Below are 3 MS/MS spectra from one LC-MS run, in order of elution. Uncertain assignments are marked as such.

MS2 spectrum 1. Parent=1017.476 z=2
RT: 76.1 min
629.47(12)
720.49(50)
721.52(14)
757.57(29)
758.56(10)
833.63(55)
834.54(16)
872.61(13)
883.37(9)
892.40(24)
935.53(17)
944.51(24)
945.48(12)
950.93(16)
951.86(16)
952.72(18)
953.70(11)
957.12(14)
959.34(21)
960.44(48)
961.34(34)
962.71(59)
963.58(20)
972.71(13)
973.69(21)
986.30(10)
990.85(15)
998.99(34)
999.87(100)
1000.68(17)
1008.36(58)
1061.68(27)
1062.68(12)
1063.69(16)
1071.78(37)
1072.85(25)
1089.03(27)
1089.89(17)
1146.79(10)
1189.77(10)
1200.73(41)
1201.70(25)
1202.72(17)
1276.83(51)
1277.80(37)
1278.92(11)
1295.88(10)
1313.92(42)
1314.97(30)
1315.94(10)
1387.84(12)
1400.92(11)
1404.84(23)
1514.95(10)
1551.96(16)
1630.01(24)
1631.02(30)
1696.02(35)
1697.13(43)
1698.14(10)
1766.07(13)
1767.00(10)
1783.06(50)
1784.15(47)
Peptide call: IHSGSFQSQVELSNDQEK with an M+1 precursor
Confidence: 80%
Runners-up: another sequence or form (20%)
Peak labels:
- b6, 629.47
- y6, 720.49
- y6 13C, 721.52
- b7, 757.57
- b7 13C, 758.56
- y7, 833.63
- y7 13C, 834.54
- y16++, 892.40
- y8, 962.71
- y8 13C, 963.58
- b9, 972.71
- parent-H2O++, 1008.36
- y9, 1061.68
- y9 13C, 1062.68
- b10, 1071.78
- b10 13C, 1072.85
- y10, 1189.77
- b11, 1200.73
- b11 13C, 1201.70
- y11, 1276.83
- y11 13C, 1277.80
- b12-H2O, 1295.88
- b12, 1313.92
- b12 13C, 1314.97
- y12-NH3, 1387.84
- b13, 1400.92
- y12, 1404.84
- b14, 1514.95
- y13, 1551.96
- b15, 1630.01
- b15 13C, 1631.02
- y15, 1696.02
- y15 13C, 1697.13
- y16, 1783.06
- y16 13C, 1784.15

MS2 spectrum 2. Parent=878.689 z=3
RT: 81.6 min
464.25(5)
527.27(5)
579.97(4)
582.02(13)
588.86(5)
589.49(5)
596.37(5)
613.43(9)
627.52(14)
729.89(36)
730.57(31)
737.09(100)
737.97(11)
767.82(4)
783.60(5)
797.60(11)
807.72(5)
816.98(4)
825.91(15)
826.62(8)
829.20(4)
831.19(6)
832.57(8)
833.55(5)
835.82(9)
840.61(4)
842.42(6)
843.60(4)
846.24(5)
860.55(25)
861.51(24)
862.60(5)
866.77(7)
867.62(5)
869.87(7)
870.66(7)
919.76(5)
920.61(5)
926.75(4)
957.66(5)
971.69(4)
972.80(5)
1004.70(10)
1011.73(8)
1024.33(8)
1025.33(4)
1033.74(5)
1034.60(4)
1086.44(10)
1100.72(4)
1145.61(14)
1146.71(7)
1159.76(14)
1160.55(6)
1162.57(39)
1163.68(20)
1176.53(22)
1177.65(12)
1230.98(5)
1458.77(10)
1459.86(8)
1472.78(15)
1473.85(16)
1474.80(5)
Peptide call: no reliable match

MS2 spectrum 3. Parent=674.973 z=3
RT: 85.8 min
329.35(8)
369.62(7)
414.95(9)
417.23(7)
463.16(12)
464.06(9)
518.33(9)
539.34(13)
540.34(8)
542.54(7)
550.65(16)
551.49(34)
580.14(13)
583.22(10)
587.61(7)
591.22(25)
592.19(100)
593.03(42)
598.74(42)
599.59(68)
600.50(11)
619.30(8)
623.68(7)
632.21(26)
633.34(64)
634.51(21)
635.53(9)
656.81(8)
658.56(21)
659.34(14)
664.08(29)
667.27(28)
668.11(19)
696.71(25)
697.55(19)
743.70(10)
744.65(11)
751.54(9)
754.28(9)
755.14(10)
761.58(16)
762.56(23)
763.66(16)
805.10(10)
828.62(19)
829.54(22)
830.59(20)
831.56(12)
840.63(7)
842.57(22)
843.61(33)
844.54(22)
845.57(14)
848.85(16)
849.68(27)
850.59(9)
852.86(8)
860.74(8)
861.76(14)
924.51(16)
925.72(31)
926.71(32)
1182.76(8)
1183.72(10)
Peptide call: DGRPLC[Propionamide]EPC[Carbamidomethyl]YQDTLER
Confidence: 70%
Runners-up: another sequence or form (30%)
Peak labels:
- b3, 329.35
- y3, 417.23
- y4, 518.33
- b5, 539.34
- y8++, 542.54
- b9++, 550.65
- y9++, 591.22
- b10++, 632.21
- y5, 633.34
- y5 13C, 634.51
- b7, 842.57
- b14++, 860.74
- y7, 924.51
- y14++, 925.72

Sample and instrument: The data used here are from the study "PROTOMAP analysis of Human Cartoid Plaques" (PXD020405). Species: Homo sapiens. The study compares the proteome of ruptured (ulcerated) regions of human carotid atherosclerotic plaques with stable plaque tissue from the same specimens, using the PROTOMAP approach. 100 µg protein extract separated on 10% SDS-PAGE; each lane cut into 22 bands, in-gel trypsin digestion; label-free LC-MS/MS on LTQ or LTQ Orbitrap Velos. The sample: material: carotid atherosclerotic plaque tissue; clinical group: carotid atherosclerosis; method: SDS-PAGE in-gel tryptic digest, label-free LC-MS/MS; fraction: gel band 11. The proteins underwent trypsin digestion. Fragmentation = CID. The fragment scans are low resolution (about ±0.5 m/z).